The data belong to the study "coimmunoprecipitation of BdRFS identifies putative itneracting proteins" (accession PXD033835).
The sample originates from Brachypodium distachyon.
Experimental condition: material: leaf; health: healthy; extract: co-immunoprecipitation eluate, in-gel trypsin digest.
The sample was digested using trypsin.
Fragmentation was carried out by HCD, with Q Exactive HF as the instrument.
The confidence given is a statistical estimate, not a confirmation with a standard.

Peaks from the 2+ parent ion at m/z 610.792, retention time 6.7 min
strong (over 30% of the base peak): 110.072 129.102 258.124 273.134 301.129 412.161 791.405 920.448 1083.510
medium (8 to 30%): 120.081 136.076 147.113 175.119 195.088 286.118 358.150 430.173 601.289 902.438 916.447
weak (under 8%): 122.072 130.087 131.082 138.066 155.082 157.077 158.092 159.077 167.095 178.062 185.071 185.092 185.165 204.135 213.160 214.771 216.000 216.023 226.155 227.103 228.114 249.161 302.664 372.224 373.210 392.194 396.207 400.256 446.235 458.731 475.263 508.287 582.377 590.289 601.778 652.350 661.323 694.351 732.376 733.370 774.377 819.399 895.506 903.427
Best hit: HYEPGEYVAR (confidence 99%)
Elemental formula: C55H77N15O17 | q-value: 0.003 | Protein match: acyl-CoA hydrolase (LOC100842302, I1J0H4)
Marked peaks: imm H 110.072, y(7) 791.405, b(2) 301.129, a(2) 273.134, b(3)-H2O 412.161, y(8) 920.448, y(9) 1083.510, y(1) 175.119, imm Y 136.076, b(3) 430.173, y(8)-H2O 902.438, parent-H2O²⁺ 601.778, y(4) 508.287, y(7)²⁺ 396.207, y(8)-NH3 903.427, y(1)-NH3 158.092, y(6) 694.351, internal-PG 155.082, y(7)-NH3 774.377, internal-EP 227.103